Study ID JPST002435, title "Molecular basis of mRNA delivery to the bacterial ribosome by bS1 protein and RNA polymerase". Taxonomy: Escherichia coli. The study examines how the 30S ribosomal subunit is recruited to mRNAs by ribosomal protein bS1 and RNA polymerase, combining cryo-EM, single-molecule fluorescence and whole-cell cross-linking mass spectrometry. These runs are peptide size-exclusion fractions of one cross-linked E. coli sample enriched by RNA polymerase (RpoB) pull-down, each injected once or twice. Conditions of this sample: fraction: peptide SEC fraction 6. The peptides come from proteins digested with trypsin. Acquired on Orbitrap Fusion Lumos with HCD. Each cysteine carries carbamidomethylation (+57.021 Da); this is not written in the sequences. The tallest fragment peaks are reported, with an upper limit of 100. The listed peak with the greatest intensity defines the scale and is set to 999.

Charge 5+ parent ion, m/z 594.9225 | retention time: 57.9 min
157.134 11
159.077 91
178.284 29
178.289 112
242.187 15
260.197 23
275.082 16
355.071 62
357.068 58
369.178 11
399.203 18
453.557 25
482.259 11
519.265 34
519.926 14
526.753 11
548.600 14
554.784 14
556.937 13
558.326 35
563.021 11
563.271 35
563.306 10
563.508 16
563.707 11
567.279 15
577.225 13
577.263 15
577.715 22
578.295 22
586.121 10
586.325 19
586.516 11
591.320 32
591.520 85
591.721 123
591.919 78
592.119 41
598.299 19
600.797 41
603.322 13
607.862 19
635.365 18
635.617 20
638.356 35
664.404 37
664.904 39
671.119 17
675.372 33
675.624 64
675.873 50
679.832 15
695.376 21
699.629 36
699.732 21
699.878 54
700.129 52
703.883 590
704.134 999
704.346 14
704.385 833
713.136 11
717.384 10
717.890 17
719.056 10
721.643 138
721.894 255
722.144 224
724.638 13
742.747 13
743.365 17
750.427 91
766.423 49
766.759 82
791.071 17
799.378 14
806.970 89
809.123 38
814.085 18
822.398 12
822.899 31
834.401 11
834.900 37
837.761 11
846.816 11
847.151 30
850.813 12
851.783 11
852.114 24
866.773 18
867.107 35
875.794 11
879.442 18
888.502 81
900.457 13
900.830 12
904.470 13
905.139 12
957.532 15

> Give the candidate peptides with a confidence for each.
{"SANCLKAEAIHYIGDLVQRTEVELLK": "confident, 99%"}

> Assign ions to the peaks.
b2 = 159.077, y2-18 = 242.187, y2 = 260.197, b11(3+) = 399.203, b12(3+) = 453.557, b15(3+) = 548.600, y9(2+) = 558.326, y24(5+) = 563.306, y24(5+) 13C = 563.508, y24(5+) 13C2 = 563.707, parent-18(5+) = 591.320, parent-17(5+) = 591.520, parent-17(5+) 13C = 591.721, parent-17(5+) 13C2 = 591.919, parent-17(5+) 13C3 = 592.119, b11(2+) = 598.299, y10(2+) = 607.862, y16(3+) = 638.356, y11(2+) = 664.404, y11(2+) 13C = 664.904, b12(2+) = 679.832, y18(3+) = 699.732, y19(3+) = 742.747, y13(2+) = 750.427, y20(3+) = 766.423, y20(3+) 13C = 766.759, y14(2+) = 806.970, y21(3+) = 809.123, b15(2+) = 822.398, y22(3+) = 846.816, y22(3+) 13C = 847.151, b23(3+) = 866.773, b23(3+) 13C = 867.107, y15(2+) = 888.502, b24(3+) = 904.470